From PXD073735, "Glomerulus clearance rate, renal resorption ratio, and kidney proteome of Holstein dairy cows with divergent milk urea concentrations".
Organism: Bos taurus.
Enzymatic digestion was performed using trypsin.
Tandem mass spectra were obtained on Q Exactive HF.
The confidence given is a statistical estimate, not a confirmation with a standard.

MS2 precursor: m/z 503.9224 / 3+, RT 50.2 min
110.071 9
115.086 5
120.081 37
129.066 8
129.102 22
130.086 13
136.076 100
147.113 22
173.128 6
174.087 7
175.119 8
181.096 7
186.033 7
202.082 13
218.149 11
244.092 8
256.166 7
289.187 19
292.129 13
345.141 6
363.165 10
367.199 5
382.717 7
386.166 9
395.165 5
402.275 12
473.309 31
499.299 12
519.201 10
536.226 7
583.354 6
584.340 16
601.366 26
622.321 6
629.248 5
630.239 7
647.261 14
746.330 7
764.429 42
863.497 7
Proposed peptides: {"NSTTDQVYQAIAAK": "99%"}
Modifications: none; Theoretical neutral mass: 1508.7471 Da; Error: -1.1 ppm; Cleavages seen: 10 of 13; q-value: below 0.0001; Protein: Sorting nexin-27 (SNX27, A5PKA5); Protein positions: 294-307; Order not shown by the fragments: N1-S2, T3-D5
Annotation:
| m/z | ion |
|---|---|
| 147.113 | y1 |
| 218.149 | y2 |
| 289.187 | y3 |
| 402.275 | y4 |
| 473.309 | y5 |
| 601.366 | y6 |
| 764.429 | y7 |
| 382.717 | y7++ |
| 863.497 | y8 |
| 202.082 | b2 |
| 519.201 | b5 |
| 647.261 | b6 |
| 746.330 | b7 |
| 129.102 | y1-H2O |
| 130.086 | y1-NH3 |
| 584.340 | y6-NH3 |
| 386.166 | b4-H2O |
| 629.248 | b6-H2O |
| 630.239 | b6-NH3 |
| 174.087 | a2 |
| 244.092 | int DQ |
| 256.166 | int AIA |
| 292.129 | int YQ |
| 345.141 | int TDQ |
| 363.165 | int YQA |
| 136.076 | Y immonium |